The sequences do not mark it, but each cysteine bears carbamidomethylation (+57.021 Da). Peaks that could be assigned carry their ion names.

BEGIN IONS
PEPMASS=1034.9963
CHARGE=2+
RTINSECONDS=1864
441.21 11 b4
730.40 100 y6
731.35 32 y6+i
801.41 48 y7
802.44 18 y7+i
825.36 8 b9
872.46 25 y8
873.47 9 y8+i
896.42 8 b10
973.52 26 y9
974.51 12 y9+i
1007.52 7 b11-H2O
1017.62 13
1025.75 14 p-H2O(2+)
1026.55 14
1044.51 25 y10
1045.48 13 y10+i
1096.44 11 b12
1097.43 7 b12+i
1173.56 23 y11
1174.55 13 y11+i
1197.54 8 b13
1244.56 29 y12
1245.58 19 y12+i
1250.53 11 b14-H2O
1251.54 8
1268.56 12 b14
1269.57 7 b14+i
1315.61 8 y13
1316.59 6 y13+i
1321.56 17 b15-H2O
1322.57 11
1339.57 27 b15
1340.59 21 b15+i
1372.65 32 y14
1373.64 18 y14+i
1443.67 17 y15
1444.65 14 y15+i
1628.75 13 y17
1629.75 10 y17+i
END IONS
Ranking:
  PLDDGQAGAAEATAAPTLEDR | 99%
Mods: none
Chemical formula: C85H137N25O35
Calculated monoisotopic mass: 2067.9709 Da
Mass error: +3.5 ppm
Explained intensity: 94%
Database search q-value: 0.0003
Residues whose order the peaks leave open: P1-D4, G5-Q6, P16-R21

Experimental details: Recorded for this sample: run type: standard; material: synthetic tryptic peptide pool. Instrument used: Orbitrap Fusion ETD. Fragmentation used: CID. Fragments were measured at unit resolution, so match them within 0.5 m/z. The sample consists of synthetic peptides.